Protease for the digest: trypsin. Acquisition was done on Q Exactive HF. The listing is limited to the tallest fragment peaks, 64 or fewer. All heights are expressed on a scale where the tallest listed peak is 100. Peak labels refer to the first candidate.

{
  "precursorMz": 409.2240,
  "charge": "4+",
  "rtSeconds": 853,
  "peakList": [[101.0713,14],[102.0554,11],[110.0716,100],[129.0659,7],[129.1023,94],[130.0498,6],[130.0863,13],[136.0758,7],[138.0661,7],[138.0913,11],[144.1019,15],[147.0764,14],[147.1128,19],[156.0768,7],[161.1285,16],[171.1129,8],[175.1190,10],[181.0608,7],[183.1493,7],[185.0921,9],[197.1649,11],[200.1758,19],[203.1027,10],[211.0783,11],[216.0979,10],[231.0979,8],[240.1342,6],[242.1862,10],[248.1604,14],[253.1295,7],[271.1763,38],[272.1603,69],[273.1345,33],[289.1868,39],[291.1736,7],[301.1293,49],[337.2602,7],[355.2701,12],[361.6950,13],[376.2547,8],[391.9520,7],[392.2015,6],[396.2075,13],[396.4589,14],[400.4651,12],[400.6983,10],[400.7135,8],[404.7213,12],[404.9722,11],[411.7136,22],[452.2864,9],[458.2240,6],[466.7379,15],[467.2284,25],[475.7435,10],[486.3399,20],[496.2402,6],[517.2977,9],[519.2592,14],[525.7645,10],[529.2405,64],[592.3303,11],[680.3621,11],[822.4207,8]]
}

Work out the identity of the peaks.
immonium Q at 101.0713, immonium E at 102.0554, y1-H2O+ at 129.1023, y1-NH3+ at 130.0863, y1+ at 147.1128, b2+ at 242.1862, y2+ at 248.1604, b3-H2O+ at 337.2602, b3+ at 355.2701, y3+ at 376.2547, precursor-H2O++++ at 404.7213, precursor-NH3++++ at 404.9722, y7++ at 411.7136, b4-NH3+ at 452.2864, y8-H2O++ at 466.7379, y8-NH3++ at 467.2284, y8++ at 475.7435, y9++ at 519.2592, y5+ at 592.3303, y7+ at 822.4207

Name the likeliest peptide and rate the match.
KLLNQSQTETDKTK (prob. 99%)

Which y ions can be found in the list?
y1, y2, y3, y5, y7, y8 and y9.

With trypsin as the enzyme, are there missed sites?
Missed after K1 and K12; count 2.

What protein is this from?
Oligopeptide-binding protein OppA (oppA, P24141), residues 479 to 492.